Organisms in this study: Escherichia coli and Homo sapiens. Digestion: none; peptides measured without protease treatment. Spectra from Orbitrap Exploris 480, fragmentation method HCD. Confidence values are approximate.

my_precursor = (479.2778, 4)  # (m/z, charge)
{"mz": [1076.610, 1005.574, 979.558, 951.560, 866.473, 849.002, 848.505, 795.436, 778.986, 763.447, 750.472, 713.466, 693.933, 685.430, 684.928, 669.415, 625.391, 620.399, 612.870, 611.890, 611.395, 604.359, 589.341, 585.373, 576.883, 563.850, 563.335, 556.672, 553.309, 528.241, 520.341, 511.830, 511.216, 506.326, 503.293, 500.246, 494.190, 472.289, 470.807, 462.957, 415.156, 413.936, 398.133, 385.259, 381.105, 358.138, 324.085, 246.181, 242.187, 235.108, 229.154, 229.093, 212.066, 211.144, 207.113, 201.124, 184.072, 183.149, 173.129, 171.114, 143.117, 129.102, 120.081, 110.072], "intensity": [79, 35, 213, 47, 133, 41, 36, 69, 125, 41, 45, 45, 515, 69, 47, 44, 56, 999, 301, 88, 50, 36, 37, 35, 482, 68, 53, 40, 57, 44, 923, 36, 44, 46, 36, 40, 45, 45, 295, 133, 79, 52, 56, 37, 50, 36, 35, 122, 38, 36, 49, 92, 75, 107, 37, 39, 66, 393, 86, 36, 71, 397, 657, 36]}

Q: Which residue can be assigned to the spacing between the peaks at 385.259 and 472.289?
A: The spacing of 87.030 matches serine (S), whose residue mass is 87.032.

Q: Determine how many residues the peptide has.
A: Number of residues: 17.

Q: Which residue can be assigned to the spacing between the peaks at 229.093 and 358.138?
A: The difference is 129.045, which corresponds to glutamate (E), residue mass 129.043.

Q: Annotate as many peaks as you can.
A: 229.154 [y2]; 385.259 [y3]; 472.289 [y4]; 585.373 [y5]; 713.466 [y6]; 470.807 [y8 2+]; 520.341 [y9 2+]; 576.883 [y10 2+]; 620.399 [y11 2+]; 413.936 [y11 3+]; 693.933 [y12 2+]; 462.957 [y12 3+]; 750.472 [y13 2+]; 778.986 [y14 2+]; 229.093 [b2]; 358.138 [b3]; 415.156 [b4]; 528.241 [b5]; 211.144 [y2-H2O]; 511.830 [y9-NH3 2+]; 611.395 [y11-H2O 2+]; 611.890 [y11-NH3 2+]; 684.928 [y12-H2O 2+]; 212.066 [b2-NH3]; 398.133 [b4-NH3]; 511.216 [b5-NH3]; 500.246 [a5]; 143.117 [internal GL-CO]; 171.114 [internal GL]; 173.129 [internal SL-CO]; 201.124 [internal SL]; 207.113 [internal FS-CO]; 235.108 [internal FS]; 242.187 [internal KL]; 120.081 [immonium F]; 685.430 [y12-H2O 2+ iso1]

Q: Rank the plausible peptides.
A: NNEGLFSLVARKLSRPL - very strong